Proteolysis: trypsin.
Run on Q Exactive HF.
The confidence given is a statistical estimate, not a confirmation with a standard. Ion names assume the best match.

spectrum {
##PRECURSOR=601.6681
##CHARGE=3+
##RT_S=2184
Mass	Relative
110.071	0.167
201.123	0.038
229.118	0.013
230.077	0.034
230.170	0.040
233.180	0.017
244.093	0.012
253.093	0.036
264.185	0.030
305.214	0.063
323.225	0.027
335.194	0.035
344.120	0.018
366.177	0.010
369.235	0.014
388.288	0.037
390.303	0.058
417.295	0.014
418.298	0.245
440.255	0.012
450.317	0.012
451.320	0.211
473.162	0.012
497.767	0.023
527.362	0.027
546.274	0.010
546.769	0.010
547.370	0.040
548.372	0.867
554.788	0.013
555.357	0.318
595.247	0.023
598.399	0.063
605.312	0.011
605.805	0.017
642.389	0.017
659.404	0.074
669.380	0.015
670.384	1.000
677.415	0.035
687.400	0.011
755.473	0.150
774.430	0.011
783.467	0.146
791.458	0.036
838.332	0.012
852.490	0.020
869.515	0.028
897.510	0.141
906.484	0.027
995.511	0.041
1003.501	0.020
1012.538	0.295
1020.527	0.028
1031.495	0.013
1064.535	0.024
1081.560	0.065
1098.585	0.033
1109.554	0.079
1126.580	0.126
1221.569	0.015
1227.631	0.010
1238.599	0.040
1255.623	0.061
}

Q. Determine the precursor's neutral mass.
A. 1801.982 Da, obtained as 3 × (m/z − 1.00728).

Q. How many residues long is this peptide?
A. Its length is 10 residues.

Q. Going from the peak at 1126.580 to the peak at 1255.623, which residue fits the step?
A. Peak-to-peak difference 129.043; matches glutamate (E), residue mass 129.043.

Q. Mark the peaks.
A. 451.320 = y1 +K(tmtpro); 548.372 = y2 +P; 677.415 = y3 +E; 791.458 = y4 +N; 906.484 = y5 +D; 1020.527 = y6 +N; 418.298 = b1 +(tmtpro)-I; 555.357 = b2 +H; 670.384 = b3 +D; 783.467 = b4 +I; 897.510 = b5 +N; 1012.538 = b6 +D; 1126.580 = b7 +N; 1255.623 = b8 +E; 659.404 = y3-H2O; 774.430 = y4-NH3; 1003.501 = y6-NH3; 440.255 = b5-H2O++; 995.511 = b6-NH3; 497.767 = b6-H2O++; 1109.554 = b7-NH3; 554.788 = b7-H2O++; 1238.599 = b8-NH3; 390.303 = a1; 527.362 = a2; 642.389 = a3; 755.473 = a4; 869.515 = a5; 1098.585 = a7; 1227.631 = a8; 201.123 = internal DI-CO; 229.118 = internal DI; 230.077 = internal ND; 244.093 = internal NE; 253.093 = internal HD; 344.120 = internal NDN; 366.177 = internal HDI; 473.162 = internal NDNE; 110.071 = imm(H); 305.214 = cleaved tag

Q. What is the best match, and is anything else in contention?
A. (tmtpro)-IHDINDNEPK(tmtpro)
Est. probability: 0.99
Alternative assignments: none

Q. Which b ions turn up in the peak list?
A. b1, b2, b3, b4, b5, b6, b7 and b8.

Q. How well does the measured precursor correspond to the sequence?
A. theoretical_mz=601.6679; error=+0.3 ppm.

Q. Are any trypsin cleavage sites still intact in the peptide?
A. None.